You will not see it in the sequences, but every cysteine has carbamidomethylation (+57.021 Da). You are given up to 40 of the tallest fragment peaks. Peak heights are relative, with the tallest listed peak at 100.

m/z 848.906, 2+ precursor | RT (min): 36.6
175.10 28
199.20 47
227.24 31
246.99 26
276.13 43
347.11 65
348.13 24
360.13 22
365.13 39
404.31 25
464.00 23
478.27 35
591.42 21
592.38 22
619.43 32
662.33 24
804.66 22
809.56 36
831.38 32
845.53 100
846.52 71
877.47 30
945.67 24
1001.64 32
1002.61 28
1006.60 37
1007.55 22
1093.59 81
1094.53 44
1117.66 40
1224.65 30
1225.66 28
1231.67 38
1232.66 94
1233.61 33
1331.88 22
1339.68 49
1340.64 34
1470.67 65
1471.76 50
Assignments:
- 175.10: y1 +R
- 276.13: y2 +T
- 478.27: y4 +AM
- 591.42: y5 +L
- 662.33: y6 +A
- 877.47: y8 +NT
- 1006.60: y9 +E
- 1093.59: y10 +S
- 1224.65: y11 +M
- 1339.68: y12 +D
- 1470.67: y13 +M
- 227.24: b2 +LI
- 199.20: a2
- 1007.55: y9 iso1
- 1094.53: y10 iso1
- 1225.66: y11 iso1
- 1340.64: y12 iso1
- 1471.76: y13 iso1
Best candidate: LIMDMSENTALAMTR 99%
Modifications: none; Chemical formula: C69H121N19O24S3; Bond coverage: 11 of 14; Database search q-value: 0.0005; Precursor neutral mass: 1695.797 Da

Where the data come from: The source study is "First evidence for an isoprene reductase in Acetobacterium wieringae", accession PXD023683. The sample: organism: enrichment culture (Acetobacterium wieringae and Comamonas sp.); material: cells; medium: H2/bicarbonate minimal medium; treatment: isoprene; time: 10 days. Protein cleavage by trypsin. Note that the data were acquired on Orbitrap Fusion Lumos with HCD fragmentation. Fragments were measured at unit resolution, so match them within 0.5 m/z.